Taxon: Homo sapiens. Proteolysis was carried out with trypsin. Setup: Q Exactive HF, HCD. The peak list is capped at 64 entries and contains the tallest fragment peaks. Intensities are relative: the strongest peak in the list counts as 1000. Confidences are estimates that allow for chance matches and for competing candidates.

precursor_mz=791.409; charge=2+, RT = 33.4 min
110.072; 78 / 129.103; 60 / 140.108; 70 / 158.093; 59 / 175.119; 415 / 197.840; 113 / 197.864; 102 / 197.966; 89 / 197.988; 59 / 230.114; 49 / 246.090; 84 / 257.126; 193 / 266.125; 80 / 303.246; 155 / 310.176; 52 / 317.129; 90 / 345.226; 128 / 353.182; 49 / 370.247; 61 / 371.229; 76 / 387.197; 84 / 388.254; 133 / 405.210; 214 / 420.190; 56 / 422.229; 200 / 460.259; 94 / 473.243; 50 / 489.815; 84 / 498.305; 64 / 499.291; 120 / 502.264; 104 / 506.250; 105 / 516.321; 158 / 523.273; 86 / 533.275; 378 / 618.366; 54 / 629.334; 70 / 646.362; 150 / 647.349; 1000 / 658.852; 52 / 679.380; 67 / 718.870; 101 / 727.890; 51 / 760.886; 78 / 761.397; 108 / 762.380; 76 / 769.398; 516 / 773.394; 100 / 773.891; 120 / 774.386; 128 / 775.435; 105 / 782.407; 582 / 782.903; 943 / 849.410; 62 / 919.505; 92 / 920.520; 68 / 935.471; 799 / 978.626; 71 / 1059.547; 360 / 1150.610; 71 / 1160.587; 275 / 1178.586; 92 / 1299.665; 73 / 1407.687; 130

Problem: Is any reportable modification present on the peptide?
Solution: None.

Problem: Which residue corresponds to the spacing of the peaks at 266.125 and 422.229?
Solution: The difference is 156.104, which corresponds to arginine (R), residue mass 156.101.

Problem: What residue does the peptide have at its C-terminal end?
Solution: R, that is, arginine.

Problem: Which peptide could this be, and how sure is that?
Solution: AGHRTPLSDSGVTQR
Confidence in the match: near certain, 99%

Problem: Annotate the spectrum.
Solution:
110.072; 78 [imm(H)] / 129.103; 60 [none] / 140.108; 70 [none] / 158.093; 59 [y(1)-NH3] / 175.119; 415 [y(1)] / 197.840; 113 [none] / 197.864; 102 [none] / 197.966; 89 [none] / 197.988; 59 [none] / 230.114; 49 [int TQ] / 246.090; 84 [none] / 257.126; 193 [none] / 266.125; 80 [b(3)] / 303.246; 155 [none] / 310.176; 52 [none] / 317.129; 90 [none] / 345.226; 128 [none] / 353.182; 49 [none] / 370.247; 61 [none] / 371.229; 76 [none] / 387.197; 84 [y(3)-NH3] / 388.254; 133 [none] / 405.210; 214 [none] / 420.190; 56 [none] / 422.229; 200 [b(4)] / 460.259; 94 [none] / 473.243; 50 [y(9)-NH3 2+] / 489.815; 84 [none] / 498.305; 64 [none] / 499.291; 120 [none] / 502.264; 104 [none] / 506.250; 105 [b(5)-NH3] / 516.321; 158 [none] / 523.273; 86 [b(5)] / 533.275; 378 [none] / 618.366; 54 [none] / 629.334; 70 [y(6)-H2O] / 646.362; 150 [none] / 647.349; 1000 [y(6)] / 658.852; 52 [y(12) 2+] / 679.380; 67 [none] / 718.870; 101 [y(13)-NH3 2+] / 727.890; 51 [none] / 760.886; 78 [none] / 761.397; 108 [none] / 762.380; 76 [y(7)] / 769.398; 516 [none] / 773.394; 100 [none] / 773.891; 120 [none] / 774.386; 128 [none] / 775.435; 105 [none] / 782.407; 582 [precursor-H2O 2+] / 782.903; 943 [precursor-NH3 2+] / 849.410; 62 [y(8)] / 919.505; 92 [none] / 920.520; 68 [none] / 935.471; 799 [b(9)] / 978.626; 71 [none] / 1059.547; 360 [y(10)] / 1150.610; 71 [none] / 1160.587; 275 [y(11)] / 1178.586; 92 [b(12)] / 1299.665; 73 [y(12)-NH3] / 1407.687; 130 [b(14)]

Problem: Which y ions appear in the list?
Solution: y1, y6, y7, y8, y10, y11 and y12.

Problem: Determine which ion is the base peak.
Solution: m/z 647.349, ion y(6), the last 6 residues (SGVTQR), charge 1+.

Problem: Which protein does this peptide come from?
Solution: tRNA N6-adenosine threonylcarbamoyltransferase (OSGEP, Q9NPF4), residues 309 to 323.